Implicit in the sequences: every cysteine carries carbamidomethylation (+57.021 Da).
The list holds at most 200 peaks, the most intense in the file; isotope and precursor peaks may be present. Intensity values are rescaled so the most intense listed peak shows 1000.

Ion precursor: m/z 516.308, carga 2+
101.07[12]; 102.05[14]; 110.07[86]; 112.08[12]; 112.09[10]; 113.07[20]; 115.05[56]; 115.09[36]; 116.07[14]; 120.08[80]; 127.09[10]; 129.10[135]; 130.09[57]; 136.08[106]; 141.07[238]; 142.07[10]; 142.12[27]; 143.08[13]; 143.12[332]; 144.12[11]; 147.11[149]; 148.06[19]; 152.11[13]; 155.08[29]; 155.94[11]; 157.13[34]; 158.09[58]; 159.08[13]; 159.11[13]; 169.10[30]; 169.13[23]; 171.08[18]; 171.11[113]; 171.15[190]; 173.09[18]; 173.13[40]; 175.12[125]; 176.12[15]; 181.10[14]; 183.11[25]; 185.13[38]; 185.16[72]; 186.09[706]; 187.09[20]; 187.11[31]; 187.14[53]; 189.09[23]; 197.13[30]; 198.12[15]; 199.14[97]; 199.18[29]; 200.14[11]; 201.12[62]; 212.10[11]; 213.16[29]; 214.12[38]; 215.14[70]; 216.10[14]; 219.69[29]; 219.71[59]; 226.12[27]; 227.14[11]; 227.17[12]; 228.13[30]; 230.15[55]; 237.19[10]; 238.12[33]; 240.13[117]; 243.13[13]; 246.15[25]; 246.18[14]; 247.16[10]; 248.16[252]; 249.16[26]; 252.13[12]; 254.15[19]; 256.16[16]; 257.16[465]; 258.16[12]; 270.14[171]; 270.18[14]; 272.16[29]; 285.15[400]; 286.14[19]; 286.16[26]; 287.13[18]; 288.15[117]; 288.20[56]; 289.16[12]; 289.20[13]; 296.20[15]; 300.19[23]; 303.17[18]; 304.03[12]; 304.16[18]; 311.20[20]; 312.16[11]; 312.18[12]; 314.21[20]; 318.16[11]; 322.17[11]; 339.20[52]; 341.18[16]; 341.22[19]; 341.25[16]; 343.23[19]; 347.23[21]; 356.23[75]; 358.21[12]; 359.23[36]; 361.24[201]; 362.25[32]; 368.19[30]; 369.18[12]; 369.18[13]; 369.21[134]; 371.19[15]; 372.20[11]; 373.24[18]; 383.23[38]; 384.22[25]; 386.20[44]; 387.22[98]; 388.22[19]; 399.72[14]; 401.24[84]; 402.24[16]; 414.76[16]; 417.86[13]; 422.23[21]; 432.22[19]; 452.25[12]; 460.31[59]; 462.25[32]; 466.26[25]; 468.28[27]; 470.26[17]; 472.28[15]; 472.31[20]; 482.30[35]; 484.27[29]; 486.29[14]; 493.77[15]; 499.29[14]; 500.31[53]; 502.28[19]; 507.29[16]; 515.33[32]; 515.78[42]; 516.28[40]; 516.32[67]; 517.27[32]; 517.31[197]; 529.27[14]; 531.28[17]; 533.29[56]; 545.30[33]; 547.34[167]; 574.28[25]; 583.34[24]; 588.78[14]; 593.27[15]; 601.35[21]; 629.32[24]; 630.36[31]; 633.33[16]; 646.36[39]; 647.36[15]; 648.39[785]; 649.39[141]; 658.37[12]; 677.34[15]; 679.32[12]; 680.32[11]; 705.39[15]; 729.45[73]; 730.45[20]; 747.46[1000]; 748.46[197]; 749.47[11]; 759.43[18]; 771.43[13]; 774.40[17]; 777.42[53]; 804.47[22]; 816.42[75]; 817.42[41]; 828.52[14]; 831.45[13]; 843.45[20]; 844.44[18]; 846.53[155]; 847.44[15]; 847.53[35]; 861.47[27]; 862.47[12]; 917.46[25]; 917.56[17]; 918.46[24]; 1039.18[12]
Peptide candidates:
1. GGAVVTSVITK [secure, 99%]
Mods: none
Elemental formula: C45H82N12O15
Intensity explained: 65%
Cleavages seen: 9 of 10
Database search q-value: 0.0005
Assigned peaks:
147.11: y1 +K
248.16: y2 +T
361.24: y3 +I
460.31: y4 +V
547.34: y5 +S
648.39: y6 +T
747.46: y7 +V
846.53: y8 +V
917.56: y9 +A
115.05: b2 +GG
186.09: b3 +A
285.15: b4 +V
384.22: b5 +V
129.10: y1-H2O
130.09: y1-NH3
230.15: y2-H2O
343.23: y3-H2O
729.45: y7-H2O
828.52: y8-H2O
414.76: y8-H2O^2
158.09: a3
257.16: a4
356.23: a5
143.12: int AV-CO
159.11: int SV-CO
169.10: int SV-H2O
171.08: int TS-H2O
171.11: int AV
171.15: int VV-CO
173.13: int VT-CO
183.11: int VT-H2O
185.16: int VI-CO
187.11: int SV
187.14: int IT-CO
189.09: int TS
197.13: int IT-H2O
199.14: int VV
201.12: int VT
213.16: int VI
215.14: int IT
228.13: int GAV
270.14: int VTS-H2O
270.18: int AVV
288.15: int VTS
296.20: int VIT-H2O
300.19: int VVT
314.21: int VIT
387.22: int VVTS
401.24: int TSVI
144.12: int AV-CO M+1
187.09: b3 M+1
258.16: a4 M+1
286.16: b4 M+1
289.16: int VTS M+1
362.25: y3 M+1
388.22: int VVTS M+1
402.24: int TSVI M+1
649.39: y6 M+1
730.45: y7-H2O M+1
748.46: y7 M+1
749.47: y7 M+2
847.53: y8 M+1

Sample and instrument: Sample details: organism: Homo sapiens; material: ancient dental calculus; protein fraction: insoluble (GuHCl). Proteolysis: trypsin.